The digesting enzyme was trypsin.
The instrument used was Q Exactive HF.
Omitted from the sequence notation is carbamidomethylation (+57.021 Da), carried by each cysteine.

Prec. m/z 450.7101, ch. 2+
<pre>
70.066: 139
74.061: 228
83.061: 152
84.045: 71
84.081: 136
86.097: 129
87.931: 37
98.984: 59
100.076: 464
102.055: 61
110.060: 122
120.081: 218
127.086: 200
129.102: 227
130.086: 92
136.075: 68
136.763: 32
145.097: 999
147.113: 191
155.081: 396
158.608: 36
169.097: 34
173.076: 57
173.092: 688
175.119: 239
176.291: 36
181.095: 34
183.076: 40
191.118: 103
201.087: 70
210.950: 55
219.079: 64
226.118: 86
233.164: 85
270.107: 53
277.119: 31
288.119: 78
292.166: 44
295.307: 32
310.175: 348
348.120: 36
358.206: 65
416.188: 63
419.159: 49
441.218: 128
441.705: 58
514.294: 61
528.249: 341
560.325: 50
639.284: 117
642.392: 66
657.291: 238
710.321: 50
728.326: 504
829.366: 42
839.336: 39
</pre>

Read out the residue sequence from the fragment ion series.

Precursor m/z 450.7101, charge 2+, neutral mass 899.406 Da.

From the C-terminus, the y series, with water plus one proton (19.018) as its origin:
y1 147.113: +128.095 = K
y2 310.175: +163.062 = Y
y3 441.218: +131.043 = M
y4 528.249: +87.031 = S
y5 657.291: +129.042 = E
y6 728.326: +71.035 = A
y7 829.366: +101.040 = T
Going from the last y ion to the whole peptide (MH+): 71.05 = A

Match = ATAESMYK, mass (calc.) = 899.406 Da.

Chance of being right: 99%
Fragment annotation: 147.113 y1, 310.175 y2, 441.218 y3, 528.249 y4, 657.291 y5, 728.326 y6, 829.366 y7, 173.092 b2, 129.102 y1-H2O, 130.086 y1-NH3, 292.166 y2-H2O, 639.284 y5-H2O, 710.321 y6-H2O, 155.081 b2-H2O, 226.118 b3-H2O, 145.097 a2, 441.705 precursor-H2O^2+, 183.076 int AE-H2O, 201.087 int AE, 219.079 int SM, 270.107 int AES-H2O, 288.119 int AES, 348.120 int ESM, 419.159 int AESM, 74.061 imm(T), 84.045 imm(E-H2O), 84.081 imm(K-NH3), 102.055 imm(E), 136.075 imm(Y)